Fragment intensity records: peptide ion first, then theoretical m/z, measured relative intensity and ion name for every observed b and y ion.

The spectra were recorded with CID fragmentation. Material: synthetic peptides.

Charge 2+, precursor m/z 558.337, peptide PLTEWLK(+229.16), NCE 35
m/z 211.144; abundance 12; annotation b2+
m/z 312.192; abundance 18; annotation b3+
m/z 376.276; abundance 100; annotation y1+
m/z 402.744; abundance 5; annotation y4++
m/z 441.234; abundance 30; annotation b4+
m/z 453.268; abundance 8; annotation y5++
m/z 489.360; abundance 99; annotation y2+
m/z 509.810; abundance 6; annotation y6++
m/z 627.314; abundance 32; annotation b5+
m/z 675.439; abundance 74; annotation y3+
m/z 740.398; abundance 32; annotation b6+
m/z 804.482; abundance 26; annotation y4+
m/z 905.529; abundance 51; annotation y5+
m/z 1018.613; abundance 4; annotation y6+

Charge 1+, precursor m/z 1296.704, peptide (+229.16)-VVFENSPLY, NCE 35
m/z 392.218; abundance 1; annotation y3+
m/z 428.307; abundance 13; annotation b2+
m/z 575.375; abundance 15; annotation b3+
m/z 704.418; abundance 37; annotation b4+
m/z 818.461; abundance 50; annotation b5+
m/z 869.404; abundance 3; annotation y7+
m/z 905.493; abundance 100; annotation b6+
m/z 968.472; abundance 2; annotation y8+
m/z 1002.546; abundance 5; annotation b7+
m/z 1115.630; abundance 51; annotation b8+

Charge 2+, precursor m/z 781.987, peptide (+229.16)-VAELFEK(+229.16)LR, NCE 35
m/z 288.203; abundance 3; annotation y2+
m/z 329.239; abundance 43; annotation b1+
m/z 400.276; abundance 31; annotation b2+
m/z 517.832; abundance 21; annotation y6++
m/z 529.318; abundance 83; annotation b3+
m/z 582.353; abundance 3; annotation y7++
m/z 617.871; abundance 8; annotation y8++
m/z 638.389; abundance 30; annotation b7++
m/z 642.402; abundance 39; annotation b4+
m/z 645.461; abundance 67; annotation y3+
m/z 694.931; abundance 51; annotation b8++
m/z 774.503; abundance 14; annotation y4+
m/z 789.471; abundance 18; annotation b5+
m/z 918.513; abundance 47; annotation b6+
m/z 921.572; abundance 49; annotation y5+
m/z 1034.656; abundance 64; annotation y6+
m/z 1163.699; abundance 30; annotation y7+
m/z 1234.736; abundance 100; annotation y8+
m/z 1275.771; abundance 15; annotation b7+
m/z 1388.855; abundance 35; annotation b8+

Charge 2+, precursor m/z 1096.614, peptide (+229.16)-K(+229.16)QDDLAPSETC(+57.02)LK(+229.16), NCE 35
m/z 376.276; abundance 9; annotation y1+
m/z 489.360; abundance 5; annotation y2+
m/z 565.335; abundance 1; annotation b6++
m/z 587.428; abundance 13; annotation b1+
m/z 649.390; abundance 8; annotation y3+
m/z 715.487; abundance 8; annotation b2+
m/z 721.898; abundance 1; annotation b9++
m/z 750.438; abundance 19; annotation y4+
m/z 772.422; abundance 1; annotation b10++
m/z 830.514; abundance 61; annotation b3+
m/z 852.437; abundance 2; annotation b11++
m/z 879.481; abundance 5; annotation y5+
m/z 908.979; abundance 2; annotation b12++
m/z 945.541; abundance 100; annotation b4+
m/z 966.513; abundance 4; annotation y6+
m/z 1058.625; abundance 24; annotation b5+
m/z 1063.566; abundance 73; annotation y7+
m/z 1129.662; abundance 44; annotation b6+
m/z 1134.603; abundance 18; annotation y8+
m/z 1226.714; abundance 2; annotation b7+
m/z 1247.687; abundance 63; annotation y9+
m/z 1313.747; abundance 2; annotation b8+
m/z 1362.714; abundance 38; annotation y10+
m/z 1442.789; abundance 10; annotation b9+
m/z 1477.741; abundance 5; annotation y11+
m/z 1543.837; abundance 3; annotation b10+
m/z 1605.799; abundance 4; annotation y12+
m/z 1703.867; abundance 1; annotation b11+
m/z 1816.952; abundance 5; annotation b12+

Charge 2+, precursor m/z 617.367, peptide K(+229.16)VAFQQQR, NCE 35
m/z 175.119; abundance 12; annotation y1+
m/z 280.151; abundance 3; annotation y4++
m/z 303.178; abundance 11; annotation y2+
m/z 338.223; abundance 15; annotation b4++
m/z 353.685; abundance 11; annotation y5++
m/z 389.204; abundance 12; annotation y6++
m/z 402.252; abundance 20; annotation b5++
m/z 431.236; abundance 9; annotation y3+
m/z 457.334; abundance 87; annotation b2+
m/z 466.282; abundance 20; annotation b6++
m/z 528.371; abundance 100; annotation b3+
m/z 530.311; abundance 40; annotation b7++
m/z 559.295; abundance 57; annotation y4+
m/z 675.439; abundance 99; annotation b4+
m/z 706.363; abundance 25; annotation y5+
m/z 777.400; abundance 49; annotation y6+
m/z 803.498; abundance 84; annotation b5+
m/z 876.469; abundance 12; annotation y7+
m/z 931.556; abundance 60; annotation b6+
m/z 1059.615; abundance 77; annotation b7+